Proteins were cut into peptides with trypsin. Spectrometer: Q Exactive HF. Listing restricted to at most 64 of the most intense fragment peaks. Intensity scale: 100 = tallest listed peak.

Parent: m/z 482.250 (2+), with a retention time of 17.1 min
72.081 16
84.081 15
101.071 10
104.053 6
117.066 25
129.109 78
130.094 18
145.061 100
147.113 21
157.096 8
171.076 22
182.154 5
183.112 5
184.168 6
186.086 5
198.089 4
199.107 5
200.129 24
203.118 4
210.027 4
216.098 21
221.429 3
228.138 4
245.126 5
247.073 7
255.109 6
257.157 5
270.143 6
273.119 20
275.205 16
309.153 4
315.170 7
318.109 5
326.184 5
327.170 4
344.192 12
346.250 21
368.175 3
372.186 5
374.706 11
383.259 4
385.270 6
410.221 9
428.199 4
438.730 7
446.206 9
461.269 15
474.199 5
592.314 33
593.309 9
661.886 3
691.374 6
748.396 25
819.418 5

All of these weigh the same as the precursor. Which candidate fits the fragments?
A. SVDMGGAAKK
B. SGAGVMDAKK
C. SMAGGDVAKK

B
Counting the matched b and y ions gives 4 for A, 14 for B and 4 for C.

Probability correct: 99%
Fragment assignments: 145.061 [b2], 592.314 [y5], 117.066 [a2], 748.396 [y7], 346.250 [y3], 147.113 [y1], 216.098 [b3], 273.119 [b4], 275.205 [y2], 72.081 [V immonium], 461.269 [y4], 84.081 [K-NH3 immonium], 344.192 [a5], 374.706 [y7++], 410.221 [y8++], 446.206 [internal-MDAK], 157.096 [internal-GV], 247.073 [internal-MD], 438.730 [y9++], 691.374 [y6], 104.053 [M immonium], 255.109 [b4-H2O], 186.086 [internal-GAG], 245.126 [a4], 372.186 [b5], 318.109 [internal-MDA], 198.089 [b3-H2O]